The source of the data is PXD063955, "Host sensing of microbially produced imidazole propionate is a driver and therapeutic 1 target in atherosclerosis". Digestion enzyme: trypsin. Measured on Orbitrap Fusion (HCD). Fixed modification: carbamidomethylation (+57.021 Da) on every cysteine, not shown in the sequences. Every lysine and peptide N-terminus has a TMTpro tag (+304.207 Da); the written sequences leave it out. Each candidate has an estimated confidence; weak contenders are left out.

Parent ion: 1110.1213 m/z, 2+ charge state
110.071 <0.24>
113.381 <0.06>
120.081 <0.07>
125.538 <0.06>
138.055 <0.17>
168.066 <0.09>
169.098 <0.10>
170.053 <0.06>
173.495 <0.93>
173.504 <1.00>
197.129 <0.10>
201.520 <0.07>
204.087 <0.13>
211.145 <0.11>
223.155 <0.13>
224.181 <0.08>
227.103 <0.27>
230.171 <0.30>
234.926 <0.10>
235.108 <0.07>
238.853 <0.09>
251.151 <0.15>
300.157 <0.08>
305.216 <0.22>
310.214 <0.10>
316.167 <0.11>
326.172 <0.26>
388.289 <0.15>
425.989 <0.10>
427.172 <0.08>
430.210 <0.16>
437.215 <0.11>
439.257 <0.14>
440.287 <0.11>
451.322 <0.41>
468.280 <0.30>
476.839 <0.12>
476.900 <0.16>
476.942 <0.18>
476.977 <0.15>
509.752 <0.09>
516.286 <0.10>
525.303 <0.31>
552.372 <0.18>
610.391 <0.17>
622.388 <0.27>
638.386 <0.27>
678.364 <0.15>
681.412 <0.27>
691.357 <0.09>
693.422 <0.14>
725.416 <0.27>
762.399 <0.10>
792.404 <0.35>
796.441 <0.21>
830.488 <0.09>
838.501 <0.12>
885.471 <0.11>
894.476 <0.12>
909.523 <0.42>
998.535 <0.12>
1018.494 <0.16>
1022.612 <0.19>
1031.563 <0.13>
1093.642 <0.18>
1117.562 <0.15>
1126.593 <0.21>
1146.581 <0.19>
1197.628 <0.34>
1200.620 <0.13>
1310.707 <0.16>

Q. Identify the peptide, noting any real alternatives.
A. YGISLCQAILDETK
Chance of being right: 0.99

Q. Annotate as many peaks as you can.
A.
cleaved tag 305.216
a1 440.287
y1 451.322
b1 468.280
b2 525.303
y2 552.372
a3 610.391
b3 638.386
y3 681.412
b4 725.416
y4 796.441
b5 838.501
y5 909.523
b6 998.535
y6 1022.612
y7 1093.642
b7 1126.593
b8 1197.628
b9 1310.707

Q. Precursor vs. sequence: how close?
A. Referenced to the computed m/z of 1110.1155, the error is +5.2 ppm.

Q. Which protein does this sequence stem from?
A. Annexin A1 (Anxa1, P10107), residues 319 to 332.